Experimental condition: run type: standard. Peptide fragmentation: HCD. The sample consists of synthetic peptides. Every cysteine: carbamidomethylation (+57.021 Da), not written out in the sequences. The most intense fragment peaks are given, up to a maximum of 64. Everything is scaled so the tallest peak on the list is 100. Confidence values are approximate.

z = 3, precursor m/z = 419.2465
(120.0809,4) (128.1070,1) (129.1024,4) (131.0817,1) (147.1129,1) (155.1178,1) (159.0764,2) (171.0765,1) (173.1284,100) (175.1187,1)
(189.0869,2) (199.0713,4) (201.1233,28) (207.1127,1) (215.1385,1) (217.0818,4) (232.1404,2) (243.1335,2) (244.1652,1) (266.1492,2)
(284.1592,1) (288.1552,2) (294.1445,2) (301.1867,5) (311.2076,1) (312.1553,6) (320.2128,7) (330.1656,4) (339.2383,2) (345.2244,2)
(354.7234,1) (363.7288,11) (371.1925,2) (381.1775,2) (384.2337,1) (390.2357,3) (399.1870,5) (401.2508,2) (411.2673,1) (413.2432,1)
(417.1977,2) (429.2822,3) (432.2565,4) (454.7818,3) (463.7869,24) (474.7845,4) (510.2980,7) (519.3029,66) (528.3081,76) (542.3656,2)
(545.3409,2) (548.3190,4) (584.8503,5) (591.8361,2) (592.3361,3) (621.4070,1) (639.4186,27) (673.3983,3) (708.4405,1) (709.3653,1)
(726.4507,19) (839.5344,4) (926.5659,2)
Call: SLESLSPLKGPK (99%)
Modifications: none
Molecular formula: C56H98N14O18
Error: -0.5 ppm
Bonds covered: 11 of 11
Neutral mass: 1254.718 Da
Stretches of unproven order: none
Marked peaks: y1 (147.1129), y2 (244.1652), y3 (301.1867), y4 (429.2822), y5 (542.3656), y6 (639.4186), y6++ (320.2128), y7 (726.4507), y7++ (363.7288), y8 (839.5344), y9 (926.5659), y9++ (463.7869), y10++ (528.3081), y11++ (584.8503), y11+++ (390.2357), b2 (201.1233), b3 (330.1656), b4 (417.1977), y1-H2O (129.1024), y3-NH3 (284.1592), y7-H2O (708.4405), y7-H2O++ (354.7234), y8-H2O++ (411.2673), y9-H2O++ (454.7818), y10-H2O++ (519.3029), b3-H2O (312.1553), b4-H2O (399.1870), a2 (173.1284), precursor-H2O+++ (413.2432), internal ES-CO (189.0869), internal ES-H2O (199.0713), internal LE-CO (215.1385), internal ES (217.0818), internal LE (243.1335), internal SLS (288.1552), internal PLK (339.2383)